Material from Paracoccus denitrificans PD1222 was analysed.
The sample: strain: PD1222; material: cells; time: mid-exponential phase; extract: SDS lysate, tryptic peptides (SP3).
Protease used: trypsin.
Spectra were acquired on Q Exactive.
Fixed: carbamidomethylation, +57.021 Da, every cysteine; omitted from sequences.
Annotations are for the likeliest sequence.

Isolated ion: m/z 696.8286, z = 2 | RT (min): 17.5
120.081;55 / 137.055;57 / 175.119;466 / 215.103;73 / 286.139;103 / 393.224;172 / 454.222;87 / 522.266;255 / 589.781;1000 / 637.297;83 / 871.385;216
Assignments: 120.081 -> imm(F) | 175.119 -> y1 | 215.103 -> b2 | 286.139 -> b3 | 393.224 -> y3 | 454.222 -> y7++ | 522.266 -> y4 | 589.781 -> y10++ | 637.297 -> y5 | 871.385 -> b8
Proposed sequence: VDAAENRDEFAR (prob. 99%)
Modifications: none | Chemical formula: C57H89N19O22 | Calculated mass: 1391.6430 Da | Mass error: -0.2 ppm | Intensity explained: 98% | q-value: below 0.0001 | Organism: Paracoccus denitrificans | Precursor neutral mass: 1391.643 Da | Order not fixed by the main ion series: V1-D2, A4-E5, N6-R7, F10-A11